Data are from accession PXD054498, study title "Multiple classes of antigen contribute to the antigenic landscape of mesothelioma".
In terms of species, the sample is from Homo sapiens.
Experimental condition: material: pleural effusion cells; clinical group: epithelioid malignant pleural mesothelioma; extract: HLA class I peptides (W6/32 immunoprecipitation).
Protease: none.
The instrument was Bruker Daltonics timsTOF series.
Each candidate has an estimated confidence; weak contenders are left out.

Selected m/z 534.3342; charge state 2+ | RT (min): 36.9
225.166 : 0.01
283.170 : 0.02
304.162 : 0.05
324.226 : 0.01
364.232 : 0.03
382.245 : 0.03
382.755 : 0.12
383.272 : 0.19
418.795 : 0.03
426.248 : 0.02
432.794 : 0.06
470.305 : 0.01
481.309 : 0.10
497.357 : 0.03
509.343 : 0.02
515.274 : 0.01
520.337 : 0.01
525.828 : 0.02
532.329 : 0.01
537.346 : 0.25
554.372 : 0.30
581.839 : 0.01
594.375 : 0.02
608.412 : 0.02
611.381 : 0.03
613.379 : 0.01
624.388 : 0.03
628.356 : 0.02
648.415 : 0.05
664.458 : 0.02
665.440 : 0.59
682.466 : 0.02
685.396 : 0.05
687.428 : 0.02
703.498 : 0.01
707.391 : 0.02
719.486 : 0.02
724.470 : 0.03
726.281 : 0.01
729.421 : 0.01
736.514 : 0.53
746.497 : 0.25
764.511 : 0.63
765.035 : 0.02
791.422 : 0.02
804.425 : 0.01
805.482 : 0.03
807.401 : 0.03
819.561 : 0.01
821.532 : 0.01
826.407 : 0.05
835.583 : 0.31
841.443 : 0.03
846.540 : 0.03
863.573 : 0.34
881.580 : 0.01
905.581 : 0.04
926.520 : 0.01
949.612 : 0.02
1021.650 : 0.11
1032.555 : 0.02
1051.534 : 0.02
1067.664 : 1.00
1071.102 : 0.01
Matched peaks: [(304.162, "y2 +VW"), (685.396, "y6"), (383.272, "b3 +RLL"), (537.346, "b5 +PG"), (665.440, "b6 +K"), (764.511, "b7 +V"), (382.755, "b7^2+"), (863.573, "b8 +V"), (648.415, "b6-NH3"), (746.497, "b7-H2O"), (846.540, "b8-NH3"), (509.343, "a5"), (736.514, "a7"), (835.583, "a8"), (1067.664, "p"), (283.170, "PGK internal"), (324.226, "LLP internal"), (382.245, "PGKV internal"), (481.309, "PGKVV internal")]
Possible identities: {"RLLPGKVVW": "confident, 99%"}
Modifications: none | Molecular formula: C52H86N14O10 | Precursor mass error: -10.6 ppm | Intensity explained: 78% | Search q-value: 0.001 | Protein match: Calpain-6 (CAPN6, Q9Y6Q1) | Organism: Homo sapiens | Residues the ladder does not order: R1-L3, P4-G5